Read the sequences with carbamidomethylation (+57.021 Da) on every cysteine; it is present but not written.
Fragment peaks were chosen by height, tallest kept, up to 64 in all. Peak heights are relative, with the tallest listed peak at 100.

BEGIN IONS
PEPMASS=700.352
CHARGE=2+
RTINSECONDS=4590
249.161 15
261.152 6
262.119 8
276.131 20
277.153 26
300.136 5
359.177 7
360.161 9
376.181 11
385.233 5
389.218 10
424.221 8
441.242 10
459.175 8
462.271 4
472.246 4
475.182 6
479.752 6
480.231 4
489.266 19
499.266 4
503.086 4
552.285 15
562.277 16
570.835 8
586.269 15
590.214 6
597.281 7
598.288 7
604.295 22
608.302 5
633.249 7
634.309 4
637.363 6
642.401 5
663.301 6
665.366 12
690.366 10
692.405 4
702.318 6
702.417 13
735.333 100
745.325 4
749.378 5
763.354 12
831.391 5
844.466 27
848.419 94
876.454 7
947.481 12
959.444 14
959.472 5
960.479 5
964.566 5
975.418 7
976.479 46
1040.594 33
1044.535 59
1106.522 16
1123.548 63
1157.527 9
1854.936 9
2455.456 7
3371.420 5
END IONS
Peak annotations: 376.181 [y3 +DNK]; 489.266 [y4 +I]; 604.295 [y5 +D]; 735.333 [y6 +M]; 848.419 [y7 +I]; 976.479 [y8 +Q]; 1123.548 [y9 +F]; 562.277 [y9++]; 277.153 [b2 +YI]; 424.221 [b3 +F]; 552.285 [b4 +Q]; 665.366 [b5 +I]; 472.246 [y4-NH3]; 831.391 [y7-NH3]; 959.444 [y8-NH3]; 480.231 [y8-NH3++]; 1106.522 [y9-NH3]; 249.161 [a2]; 360.161 [int IMD]; 389.218 [int IFQ]
Assignment: YIFQIMDIDNK
Certainty: high, 99%
Modified residues: none | Bond coverage: 7 of 10 | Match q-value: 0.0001 | Observed mass: 1398.689 Da | Order not fixed by the main ion series: Y1-I2, D9-K11

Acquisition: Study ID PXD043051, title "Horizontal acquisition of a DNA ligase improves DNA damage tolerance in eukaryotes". Sample organism: Adineta vaga. The sample: material: whole animal soluble protein extract. Cleavage enzyme: trypsin. Instrument for these spectra: timsTOF Pro.